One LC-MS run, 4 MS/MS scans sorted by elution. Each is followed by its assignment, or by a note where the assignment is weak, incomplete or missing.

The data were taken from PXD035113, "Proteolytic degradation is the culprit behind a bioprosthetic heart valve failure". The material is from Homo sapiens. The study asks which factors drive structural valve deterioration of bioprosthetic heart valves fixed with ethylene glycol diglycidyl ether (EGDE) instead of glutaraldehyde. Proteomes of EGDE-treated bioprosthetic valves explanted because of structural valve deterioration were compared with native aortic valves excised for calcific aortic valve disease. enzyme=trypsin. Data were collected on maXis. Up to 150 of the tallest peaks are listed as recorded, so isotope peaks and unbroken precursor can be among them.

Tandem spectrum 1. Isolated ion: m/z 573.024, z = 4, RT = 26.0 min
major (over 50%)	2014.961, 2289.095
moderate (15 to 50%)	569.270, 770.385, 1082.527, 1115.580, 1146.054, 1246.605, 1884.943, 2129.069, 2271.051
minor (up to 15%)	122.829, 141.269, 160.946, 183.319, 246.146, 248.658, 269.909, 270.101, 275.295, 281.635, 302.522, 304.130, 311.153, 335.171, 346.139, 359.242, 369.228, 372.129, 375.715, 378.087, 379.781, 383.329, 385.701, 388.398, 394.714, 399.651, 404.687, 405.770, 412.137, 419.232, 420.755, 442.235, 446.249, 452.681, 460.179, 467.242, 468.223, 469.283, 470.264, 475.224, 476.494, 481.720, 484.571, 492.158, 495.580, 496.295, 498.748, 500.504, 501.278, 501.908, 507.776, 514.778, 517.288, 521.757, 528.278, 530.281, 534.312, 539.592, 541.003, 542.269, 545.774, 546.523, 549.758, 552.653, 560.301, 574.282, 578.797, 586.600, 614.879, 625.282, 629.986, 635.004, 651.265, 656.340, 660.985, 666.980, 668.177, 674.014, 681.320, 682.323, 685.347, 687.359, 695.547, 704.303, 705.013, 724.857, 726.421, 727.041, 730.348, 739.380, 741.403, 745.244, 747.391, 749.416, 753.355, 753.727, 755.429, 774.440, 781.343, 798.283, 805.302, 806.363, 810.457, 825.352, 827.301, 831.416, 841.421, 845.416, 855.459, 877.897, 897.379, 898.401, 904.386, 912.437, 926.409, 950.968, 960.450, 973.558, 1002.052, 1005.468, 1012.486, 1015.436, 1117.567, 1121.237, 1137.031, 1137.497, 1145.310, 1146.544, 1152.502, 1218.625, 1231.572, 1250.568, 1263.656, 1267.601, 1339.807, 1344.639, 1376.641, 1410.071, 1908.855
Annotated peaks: y4(2+) 248.658 | y3 359.242 | y6(2+) 385.701 | y4 496.295 | b10(2+) 578.797 | y5 656.340 | y11(2+) 681.320 | b12(2+) 724.857 | y6-NH3 753.355 | y6 770.385 | b7 831.416 | y7 841.421 | y16(2+) 950.968 | b11-H2O 1267.601 | y11-NH3 1344.639 | y18 2129.069
Peptide call: C[Carbamidomethyl]LDGTRKPVEEYANC[Carbamidomethyl]HLAR (prob. 0.90)

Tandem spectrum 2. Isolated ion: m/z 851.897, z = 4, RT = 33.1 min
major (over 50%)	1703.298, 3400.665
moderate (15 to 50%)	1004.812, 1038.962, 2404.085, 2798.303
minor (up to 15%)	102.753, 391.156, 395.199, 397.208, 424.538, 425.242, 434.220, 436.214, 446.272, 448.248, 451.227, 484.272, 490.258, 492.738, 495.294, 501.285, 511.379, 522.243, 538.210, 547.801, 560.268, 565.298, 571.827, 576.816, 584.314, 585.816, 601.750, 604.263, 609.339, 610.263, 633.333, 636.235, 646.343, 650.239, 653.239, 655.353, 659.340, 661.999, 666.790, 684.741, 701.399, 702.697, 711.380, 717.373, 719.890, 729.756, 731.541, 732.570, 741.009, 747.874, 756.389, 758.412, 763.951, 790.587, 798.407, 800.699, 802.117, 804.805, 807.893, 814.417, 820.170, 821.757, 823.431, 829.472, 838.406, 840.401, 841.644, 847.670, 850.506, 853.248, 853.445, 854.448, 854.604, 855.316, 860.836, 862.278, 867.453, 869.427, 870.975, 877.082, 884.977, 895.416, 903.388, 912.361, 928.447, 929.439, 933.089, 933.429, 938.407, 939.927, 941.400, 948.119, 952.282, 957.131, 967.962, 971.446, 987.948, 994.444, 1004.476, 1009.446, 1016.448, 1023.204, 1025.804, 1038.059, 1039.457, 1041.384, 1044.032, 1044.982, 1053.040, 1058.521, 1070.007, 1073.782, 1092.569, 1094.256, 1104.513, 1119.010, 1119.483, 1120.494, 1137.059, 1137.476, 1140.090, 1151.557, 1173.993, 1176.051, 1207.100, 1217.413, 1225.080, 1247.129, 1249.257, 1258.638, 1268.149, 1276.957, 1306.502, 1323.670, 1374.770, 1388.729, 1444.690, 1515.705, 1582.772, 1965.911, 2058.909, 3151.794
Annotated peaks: b3 395.199 | y4 538.210 | b10-NH3(2+) 576.816 | b5 609.339 | y5 653.239 | b6 756.389 | y7 855.316 | b8 928.447 | y16(2+) 938.407 | y17(2+) 987.948 | y9 1041.384 | b19-NH3(2+) 1092.569 | b14-H2O 1582.772 | y18-NH3 2058.909
Peptide call: SLH[Carbamidomethyl]TLFGDKLC[Carbamidomethyl]TVATLRETYGEMADC[Carbamidomethyl]C[Carbamidomethyl]AK (prob. 0.30); or [Carbamidomethyl]-SLHTLFGDKLC[Carbamidomethyl]TVATLRETYGEMADC[Carbamidomethyl]C[Carbamidomethyl]AK (prob. 0.05)

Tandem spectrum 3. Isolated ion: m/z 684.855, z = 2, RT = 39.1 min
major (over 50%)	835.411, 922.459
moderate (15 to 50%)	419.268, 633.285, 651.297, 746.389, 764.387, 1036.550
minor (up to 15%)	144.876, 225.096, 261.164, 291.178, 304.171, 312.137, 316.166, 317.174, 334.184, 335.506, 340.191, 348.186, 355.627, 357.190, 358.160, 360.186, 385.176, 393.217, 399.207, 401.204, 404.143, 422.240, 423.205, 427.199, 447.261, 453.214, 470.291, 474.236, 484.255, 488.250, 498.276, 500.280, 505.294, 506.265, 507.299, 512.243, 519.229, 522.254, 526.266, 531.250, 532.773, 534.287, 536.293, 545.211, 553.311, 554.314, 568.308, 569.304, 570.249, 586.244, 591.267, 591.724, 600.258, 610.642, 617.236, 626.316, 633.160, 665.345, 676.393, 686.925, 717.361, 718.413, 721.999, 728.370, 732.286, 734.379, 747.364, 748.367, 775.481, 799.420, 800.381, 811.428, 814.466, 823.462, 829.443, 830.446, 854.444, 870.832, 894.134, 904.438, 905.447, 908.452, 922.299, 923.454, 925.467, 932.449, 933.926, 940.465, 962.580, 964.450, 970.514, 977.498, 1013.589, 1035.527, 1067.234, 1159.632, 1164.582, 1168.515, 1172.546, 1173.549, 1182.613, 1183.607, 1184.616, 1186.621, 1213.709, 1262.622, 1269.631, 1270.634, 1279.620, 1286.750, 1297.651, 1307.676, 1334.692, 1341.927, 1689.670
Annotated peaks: b3-H2O 316.166 | y3 393.217 | int. SALE 401.204 | a4 419.268 | b4 447.261 | y8-NH3(2+) 453.214 | y4 522.254 | b5 534.287 | y11-H2O(2+) 626.316 | y5-H2O 633.285 | y5 651.297 | b7 718.413 | y6-NH3 747.364 | y6-NH3+i 748.367 | y6 764.387 | b8-H2O 829.443 | b8-H2O+i 830.446 | y7 835.411 | y8-H2O 904.438 | y8 922.459 | y8+i 923.454 | y9 1035.527 | y10-H2O 1164.582 | y10 1182.613 | y10+i 1183.607 | y11 1269.631 | y11+i 1270.634
Peptide call: VSFLSALEEYT[Dehydrated]K (prob. 0.55); or VSFLSALE[Dehydrated]EYTK (prob. 0.20); or VSFLSALEE[Dehydrated]YTK (prob. 0.15)

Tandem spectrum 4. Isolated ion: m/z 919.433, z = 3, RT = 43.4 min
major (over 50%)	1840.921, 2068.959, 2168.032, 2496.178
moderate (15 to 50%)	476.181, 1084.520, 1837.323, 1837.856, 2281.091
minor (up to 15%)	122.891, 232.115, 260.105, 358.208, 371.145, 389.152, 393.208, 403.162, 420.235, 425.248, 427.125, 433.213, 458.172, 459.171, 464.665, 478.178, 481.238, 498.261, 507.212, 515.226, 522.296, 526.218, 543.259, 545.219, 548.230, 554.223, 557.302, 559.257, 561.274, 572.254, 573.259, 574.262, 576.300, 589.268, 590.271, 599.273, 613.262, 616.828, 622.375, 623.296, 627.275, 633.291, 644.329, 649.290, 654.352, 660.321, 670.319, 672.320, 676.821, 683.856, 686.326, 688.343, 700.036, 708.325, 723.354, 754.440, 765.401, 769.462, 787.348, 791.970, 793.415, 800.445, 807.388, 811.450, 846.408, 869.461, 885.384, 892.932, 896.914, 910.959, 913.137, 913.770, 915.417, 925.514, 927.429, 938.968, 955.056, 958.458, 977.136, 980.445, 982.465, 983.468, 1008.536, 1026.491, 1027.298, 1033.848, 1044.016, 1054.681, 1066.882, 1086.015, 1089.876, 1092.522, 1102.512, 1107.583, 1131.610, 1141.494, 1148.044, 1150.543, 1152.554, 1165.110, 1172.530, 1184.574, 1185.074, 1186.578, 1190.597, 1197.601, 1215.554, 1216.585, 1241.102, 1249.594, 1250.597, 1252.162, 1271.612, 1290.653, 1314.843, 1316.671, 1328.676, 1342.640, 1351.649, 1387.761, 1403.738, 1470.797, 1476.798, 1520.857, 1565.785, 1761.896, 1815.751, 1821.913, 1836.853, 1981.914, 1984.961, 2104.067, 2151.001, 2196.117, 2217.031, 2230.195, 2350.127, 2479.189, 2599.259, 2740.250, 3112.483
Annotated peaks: a2 232.115 | b2 260.105 | b3-H2O 371.145 | b3 389.152 | b4-H2O 458.172 | b4-H2O+i 459.171 | b4 476.181 | a5 561.274 | b5 589.268 | b5+i 590.271 | y10-H2O(2+) 599.273 | y5-H2O 633.291 | b6-H2O 670.319 | b6 688.343 | precursor-NH3(3+) 913.770 | y15(2+) 927.429 | y8-NH3 982.465 | y8-NH3+i 983.468 | y18(2+) 1084.520 | b19-NH3(2+) 1102.512 | y20(2+) 1184.574 | y20(2+)+i 1185.074 | y10 1215.554 | y15-NH3 1836.853 | y16 1981.914 | y17 2068.959 | y18-NH3 2151.001 | y18 2168.032 | y19 2281.091 | y20-H2O 2350.127 | y21-H2O 2479.189
Peptide call: C[Carbamidomethyl]VESLVSQYFQTVTDYGKDLM[Oxidation]EK (prob. 0.90)